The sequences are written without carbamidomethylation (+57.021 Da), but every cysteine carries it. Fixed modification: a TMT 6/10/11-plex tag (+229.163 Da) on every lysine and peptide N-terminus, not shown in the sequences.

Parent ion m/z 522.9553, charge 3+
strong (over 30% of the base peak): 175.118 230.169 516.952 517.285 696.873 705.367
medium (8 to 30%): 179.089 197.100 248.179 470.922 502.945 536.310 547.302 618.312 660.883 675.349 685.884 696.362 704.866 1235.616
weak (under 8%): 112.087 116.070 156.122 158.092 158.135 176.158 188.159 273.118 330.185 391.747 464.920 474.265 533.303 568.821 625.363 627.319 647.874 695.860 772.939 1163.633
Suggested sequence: unidentified
Measured neutral mass: 1565.844 Da

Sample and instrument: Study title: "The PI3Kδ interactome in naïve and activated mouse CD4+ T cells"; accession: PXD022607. Source species: Mus musculus. Experimental condition: material: CD4+ T cell blasts; extract: streptavidin affinity purification; mixed: p110δ-AviTag vs control pull-down, unstimulated vs TCR-stimulated. Cleaved with trypsin. Instrument used: Q Exactive Plus. Fragmentation used: HCD.